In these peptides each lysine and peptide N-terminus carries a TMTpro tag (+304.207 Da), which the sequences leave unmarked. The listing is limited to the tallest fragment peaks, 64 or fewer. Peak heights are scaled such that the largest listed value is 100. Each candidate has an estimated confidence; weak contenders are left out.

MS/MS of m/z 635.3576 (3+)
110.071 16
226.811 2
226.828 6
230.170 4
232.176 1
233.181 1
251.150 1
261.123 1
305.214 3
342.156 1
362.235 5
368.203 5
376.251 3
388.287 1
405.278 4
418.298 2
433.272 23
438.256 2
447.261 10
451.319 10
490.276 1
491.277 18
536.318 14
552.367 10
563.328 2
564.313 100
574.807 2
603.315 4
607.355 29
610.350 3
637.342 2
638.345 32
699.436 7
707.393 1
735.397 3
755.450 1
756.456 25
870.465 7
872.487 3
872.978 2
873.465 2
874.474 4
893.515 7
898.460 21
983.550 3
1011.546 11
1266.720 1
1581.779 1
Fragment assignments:
  110.071 imm H
  251.150 internal LH
  261.123 internal PY
  305.214 whole tag
  342.156 internal HGF
  376.251 b1+
  438.256 y5-H2O++
  447.261 y5++
  451.319 y1+
  491.277 b2+
  552.367 y2+
  574.807 b7++
  603.315 b8++
  610.350 a3+
  638.345 b3+
  699.436 y3+
  707.393 y9++
  735.397 b4+
  756.456 y4+
  870.465 a5+
  893.515 y5+
  898.460 b5+
  983.550 a6+
  1011.546 b6+
  1266.720 y8+
Candidate peptides:
* ADFPYLHGFTK (firm)
Modified residues: only the fixed ones
Formula: C79[13C]14H136N16[15N]4O22
Theoretical neutral mass: 1903.0489 Da
Error: +1.1 ppm
Intensity explained: 49%
Backbone bonds with an ion: 10 of 10
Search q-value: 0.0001
Source protein: Methyltransferase (Bd1029, Q6MP37)
Measured neutral mass: 1903.051 Da

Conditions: Sampled organism(s): Bdellovibrio bacteriovorus HD100. Conditions of this sample: strain: HD100 and K-12 MG1655; material: cell pellet; genotype: wild type; medium: Ca/HEPES buffer. Protease used: trypsin. Run on Orbitrap Fusion Lumos.